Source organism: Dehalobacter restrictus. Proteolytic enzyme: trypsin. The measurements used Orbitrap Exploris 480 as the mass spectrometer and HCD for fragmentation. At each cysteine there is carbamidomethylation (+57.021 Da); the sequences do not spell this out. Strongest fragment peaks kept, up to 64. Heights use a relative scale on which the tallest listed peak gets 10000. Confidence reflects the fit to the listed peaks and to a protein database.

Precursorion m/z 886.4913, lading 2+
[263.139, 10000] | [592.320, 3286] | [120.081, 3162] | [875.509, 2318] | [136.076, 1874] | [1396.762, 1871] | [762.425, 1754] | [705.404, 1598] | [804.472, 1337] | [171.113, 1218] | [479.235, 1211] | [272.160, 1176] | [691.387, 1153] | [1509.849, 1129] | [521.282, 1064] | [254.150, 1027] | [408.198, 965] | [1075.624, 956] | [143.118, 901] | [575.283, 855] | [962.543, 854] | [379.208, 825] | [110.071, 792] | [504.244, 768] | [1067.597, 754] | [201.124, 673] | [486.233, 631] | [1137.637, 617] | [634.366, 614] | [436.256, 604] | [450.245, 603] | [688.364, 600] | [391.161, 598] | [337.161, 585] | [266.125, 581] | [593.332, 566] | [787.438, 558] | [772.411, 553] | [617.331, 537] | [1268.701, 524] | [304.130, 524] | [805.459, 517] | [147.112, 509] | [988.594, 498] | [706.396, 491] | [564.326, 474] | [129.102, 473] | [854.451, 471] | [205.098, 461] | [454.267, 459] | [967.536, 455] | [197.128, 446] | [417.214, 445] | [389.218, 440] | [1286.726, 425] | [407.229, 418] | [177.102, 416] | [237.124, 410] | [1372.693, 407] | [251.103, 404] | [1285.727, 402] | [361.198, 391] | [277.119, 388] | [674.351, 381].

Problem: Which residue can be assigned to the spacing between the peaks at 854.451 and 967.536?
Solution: For a gap of 113.085, the match is leucine or isoleucine (L/I), with residue mass 113.084.

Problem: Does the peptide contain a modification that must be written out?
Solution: No modification to report.

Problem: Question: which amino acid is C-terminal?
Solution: Phenylalanine (F)

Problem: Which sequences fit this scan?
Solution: IGTYSLAVLAAAHQIPF
Reliability: almost certain

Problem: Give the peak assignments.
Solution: y2 263.139 | y8 854.451 | y9 967.536 | y11 1137.637 | b2 171.113 | b3 272.160 | b13 1268.701 | b14 1396.762 | b15 1509.849 | b3-H2O 254.150 | b4-H2O 417.214 | b5-H2O 504.244 | b6-H2O 617.331 | b7-H2O 688.364 | b8-H2O 787.438 | a2 143.118 | int SL 201.124 | int YS 251.103 | int HQ 266.125 | int AHQ 337.161 | int HQI 379.208 | int AAHQ 408.198 | int AHQI 450.245 | imm. H 110.071 | imm. F 120.081 | imm. Y 136.076

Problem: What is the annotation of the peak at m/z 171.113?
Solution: The ion observed at m/z 171.113 is b2. It represents the first 2 residues (IG), charge 1+.